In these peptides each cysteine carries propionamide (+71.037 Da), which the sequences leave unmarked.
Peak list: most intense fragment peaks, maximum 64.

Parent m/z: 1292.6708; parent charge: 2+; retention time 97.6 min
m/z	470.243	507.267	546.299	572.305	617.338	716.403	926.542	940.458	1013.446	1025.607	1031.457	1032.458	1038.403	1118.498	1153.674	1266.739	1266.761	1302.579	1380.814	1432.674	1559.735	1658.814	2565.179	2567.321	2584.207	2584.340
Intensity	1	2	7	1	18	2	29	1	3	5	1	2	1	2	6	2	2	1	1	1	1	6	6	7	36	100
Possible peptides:
1. TSIEDQDELSSLLQVPLVAGTVNR [very likely]
Modified residues: none
Chemical formula: C110H186N30O41
Explained intensity: 74%
Backbone bonds with an ion: 9 of 23
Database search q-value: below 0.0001
Source protein: Eukaryotic translation initiation factor 6 (EIF6, P56537)
Position in protein: 165-188
Species: Homo sapiens
Measured neutral mass: 2583.327 Da
Annotated peaks: y5 (546.299), y6 (617.338), y7 (716.403), y9 (926.542), b9-H2O (1013.446), y10 (1025.607), b9 (1031.457), b10 (1118.498), y11 (1153.674), y12 (1266.761), b14 (1559.735), b15 (1658.814), precursor (2584.340)

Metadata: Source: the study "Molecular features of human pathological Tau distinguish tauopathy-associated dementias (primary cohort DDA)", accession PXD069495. Species of origin: Homo sapiens. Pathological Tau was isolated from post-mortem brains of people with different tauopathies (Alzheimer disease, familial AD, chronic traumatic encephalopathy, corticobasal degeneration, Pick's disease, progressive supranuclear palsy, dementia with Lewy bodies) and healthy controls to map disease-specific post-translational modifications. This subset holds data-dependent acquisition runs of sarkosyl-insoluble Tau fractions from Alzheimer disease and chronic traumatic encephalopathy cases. The sample: material: cerebral cortex; clinical group: chronic traumatic encephalopathy; extract: sarkosyl-insoluble fraction. Cleaved with trypsin. Instrument for these spectra: timsTOF Pro.